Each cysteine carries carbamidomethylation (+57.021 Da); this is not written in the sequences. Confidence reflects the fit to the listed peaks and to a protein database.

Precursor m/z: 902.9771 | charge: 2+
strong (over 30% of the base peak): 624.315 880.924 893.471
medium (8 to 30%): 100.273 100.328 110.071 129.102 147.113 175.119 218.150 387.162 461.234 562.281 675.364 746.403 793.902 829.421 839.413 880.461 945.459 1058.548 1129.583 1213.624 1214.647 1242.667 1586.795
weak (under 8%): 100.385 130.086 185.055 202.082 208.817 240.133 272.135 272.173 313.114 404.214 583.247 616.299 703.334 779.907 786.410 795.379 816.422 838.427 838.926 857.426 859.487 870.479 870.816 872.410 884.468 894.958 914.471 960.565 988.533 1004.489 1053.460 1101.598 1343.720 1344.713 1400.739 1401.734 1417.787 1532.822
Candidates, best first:
  RDDSTKLELALTGGEAK isolated at M+1 (prob. 99%)
Modified residues: none; Monoisotopic mass: 1802.9374 Da; Matched intensity: 48%; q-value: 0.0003; Source protein: A-kinase anchor protein 1, mitochondrial (AKAP1, Q92667); Residues: 125-141; Protein's organism: Homo sapiens
Ions assigned: y1-H2O = 129.102 | y1-NH3 = 130.086 | y1 = 147.113 | y2 = 218.150 | b2 = 272.135 | b3 = 387.162 | y4 = 404.214 | y5 = 461.234 | y6 = 562.281 | y7 = 675.364 | b6 = 703.334 | y8 = 746.403 | b15^2+ = 793.902 | b7 = 816.422 | b16^2+ = 829.421 | y9 = 859.487 | parent-H2O^2+ = 893.471 | b8 = 945.459 | y10 = 988.533 | b9 = 1058.548 | y11 = 1101.598 | b10 = 1129.583 | b11 = 1242.667 | b12 = 1343.720 | b12 iso1 = 1344.713 | b13 = 1400.739 | b13 iso1 = 1401.734 | y14 = 1417.787 | y15 = 1532.822 | b15 = 1586.795

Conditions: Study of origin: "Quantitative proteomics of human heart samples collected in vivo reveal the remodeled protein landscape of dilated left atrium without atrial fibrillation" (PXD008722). Organism: Homo sapiens. The sample: material: right atrium biopsy; clinical group: mitral valve regurgitation; fraction: 4. Proteins were digested with trypsin. Data were collected with HCD fragmentation on Q Exactive.